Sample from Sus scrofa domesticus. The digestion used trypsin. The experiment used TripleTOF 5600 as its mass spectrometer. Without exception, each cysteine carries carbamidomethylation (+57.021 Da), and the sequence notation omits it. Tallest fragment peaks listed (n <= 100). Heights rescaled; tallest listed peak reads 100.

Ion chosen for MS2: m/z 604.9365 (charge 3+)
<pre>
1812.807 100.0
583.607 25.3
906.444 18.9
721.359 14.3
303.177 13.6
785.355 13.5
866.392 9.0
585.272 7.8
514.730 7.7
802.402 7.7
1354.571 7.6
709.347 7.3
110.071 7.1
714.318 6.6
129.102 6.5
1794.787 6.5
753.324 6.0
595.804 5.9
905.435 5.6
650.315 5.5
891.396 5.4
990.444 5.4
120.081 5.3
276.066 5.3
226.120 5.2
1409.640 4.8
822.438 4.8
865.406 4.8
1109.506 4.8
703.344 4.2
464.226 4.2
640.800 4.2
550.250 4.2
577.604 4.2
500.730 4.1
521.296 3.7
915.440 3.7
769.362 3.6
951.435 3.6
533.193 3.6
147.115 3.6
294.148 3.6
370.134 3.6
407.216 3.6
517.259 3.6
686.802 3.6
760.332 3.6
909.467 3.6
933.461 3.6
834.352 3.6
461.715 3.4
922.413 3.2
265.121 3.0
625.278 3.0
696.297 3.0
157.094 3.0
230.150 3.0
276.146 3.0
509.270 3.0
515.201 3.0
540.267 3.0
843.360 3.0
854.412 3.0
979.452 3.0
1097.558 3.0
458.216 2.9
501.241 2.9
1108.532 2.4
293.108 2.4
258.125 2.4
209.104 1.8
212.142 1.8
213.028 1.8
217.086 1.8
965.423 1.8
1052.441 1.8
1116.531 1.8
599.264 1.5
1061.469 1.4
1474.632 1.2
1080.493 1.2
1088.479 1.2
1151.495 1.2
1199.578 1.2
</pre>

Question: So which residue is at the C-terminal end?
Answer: It is lysine (K).

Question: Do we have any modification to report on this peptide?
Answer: Yes. On the peptide: oxidation on M15.

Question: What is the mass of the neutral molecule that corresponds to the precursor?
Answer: Using (m/z − 1.00728) × 3, the mass is 1811.788 Da.

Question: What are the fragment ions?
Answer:
110.07  imm H
120.08  imm F
129.10  y1-H2O
147.12  y1
230.15  y2-CH4SO
276.07  b2
294.15  y2
461.72  y8(2+)
514.73  b9(2+)
515.20  b4-H2O
533.19  b4
550.25  b10(2+)
583.61  p-CH4SO(3+)
585.27  y5
599.26  p-NH3(3+)
640.80  y12(2+)
650.32  y6-CH4SO
686.80  b13(2+)
696.30  y6-H2O
714.32  y6
721.36  y7-CH4SO
760.33  b14(2+)
769.36  y14(2+)
785.36  y7
834.35  b7
891.40  b8
915.44  y9-CH4SO
922.41  y8
979.45  y9
1354.57  b13-H2O
1409.64  y13
1812.81  p

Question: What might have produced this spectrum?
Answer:
1. CDKETSLGHAEGSFM(+15.99)K [99%]

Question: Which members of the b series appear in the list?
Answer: b2, b4, b7, b8, b9, b10, b13 and b14.

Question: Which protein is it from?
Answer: Leucine-rich repeat-containing protein 37A2 (LOC100626147, A0A287B9V6), residues 740 to 755 (other genes whose proteins hold it: 8).

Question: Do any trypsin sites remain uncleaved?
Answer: Uncut after K3; total 1.

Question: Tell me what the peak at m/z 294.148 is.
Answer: mz=294.148; ion=y2; description=the last 2 residues (MK), charge 1+